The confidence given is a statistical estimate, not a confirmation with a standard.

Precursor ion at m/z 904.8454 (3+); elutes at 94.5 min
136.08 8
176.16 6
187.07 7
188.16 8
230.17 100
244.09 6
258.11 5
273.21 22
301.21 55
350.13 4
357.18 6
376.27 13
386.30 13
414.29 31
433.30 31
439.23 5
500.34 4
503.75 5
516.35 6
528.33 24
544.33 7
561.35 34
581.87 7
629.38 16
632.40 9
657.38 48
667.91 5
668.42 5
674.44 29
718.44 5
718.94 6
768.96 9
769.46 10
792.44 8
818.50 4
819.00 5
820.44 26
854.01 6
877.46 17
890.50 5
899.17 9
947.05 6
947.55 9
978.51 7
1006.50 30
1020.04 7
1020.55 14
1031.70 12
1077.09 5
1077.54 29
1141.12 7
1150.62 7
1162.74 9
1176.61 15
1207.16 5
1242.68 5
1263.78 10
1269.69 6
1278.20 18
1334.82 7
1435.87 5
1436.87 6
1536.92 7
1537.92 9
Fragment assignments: 376.27 [y1] | 433.30 [y2] | 561.35 [y3] | 674.44 [y4] | 1031.70 [y5] | 516.35 [y5²⁺] | 1162.74 [y6] | 581.87 [y6²⁺] | 1263.78 [y7] | 632.40 [y7²⁺] | 1334.82 [y8] | 667.91 [y8²⁺] | 1435.87 [y9] | 718.44 [y9²⁺] | 1536.92 [y10] | 768.96 [y10²⁺] | 818.50 [y11²⁺] | 854.01 [y12²⁺] | 947.05 [y14²⁺] | 301.21 [b1] | 414.29 [b2] | 528.33 [b3] | 657.38 [b4] | 820.44 [b5] | 877.46 [b6] | 1006.50 [b7] | 1077.54 [b8] | 1176.61 [b9] | 1020.04 [b15²⁺] | 544.33 [y3-NH3] | 1141.12 [y17-H2O²⁺] | 273.21 [a1] | 386.30 [a2] | 500.34 [a3] | 629.38 [a4] | 792.44 [a5] | 978.51 [a7] | 899.17 [precursor-NH3³⁺] | 187.07 [GE internal] | 244.09 [NE internal] | 258.11 [GEA internal] | 350.13 [EYG internal] | 357.18 [INE internal] | 136.08 [imm Y] | 230.17 [cleaved tag] | 668.42 [y8²⁺ iso1] | 718.94 [y9²⁺ iso1] | 769.46 [y10²⁺ iso1] | 819.00 [y11²⁺ iso1] | 947.55 [y14²⁺ iso1] | 1020.55 [b15²⁺ iso1] | 1436.87 [y9 iso1] | 1537.92 [y10 iso1]
Possible identities:
1) (+229.16)-AINEYGEAVTTATMK(+229.16)IQGK(+229.16): 99%
Mods: a TMT 6/10/11-plex tag on the N-terminus, a TMT 6/10/11-plex tag on K15 and a TMT 6/10/11-plex tag on K19 | Elemental formula: C111[13C]12H205N26[15N]3O36S | Share of listed intensity explained: 91% | Bonds covered: 18 of 18 | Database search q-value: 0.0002 | Observed mass: 2711.514 Da

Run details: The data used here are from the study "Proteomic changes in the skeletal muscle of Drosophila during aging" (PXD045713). The biological material was derived from Drosophila melanogaster. Conditions of this sample: run type: fraction series; strain: w1118; material: thorax (skeletal muscle), male; mixed conditions: age 1 week and 8 weeks; fraction: 1. The digesting enzyme was trypsin. Recorded with HCD fragmentation (instrument: Orbitrap Fusion).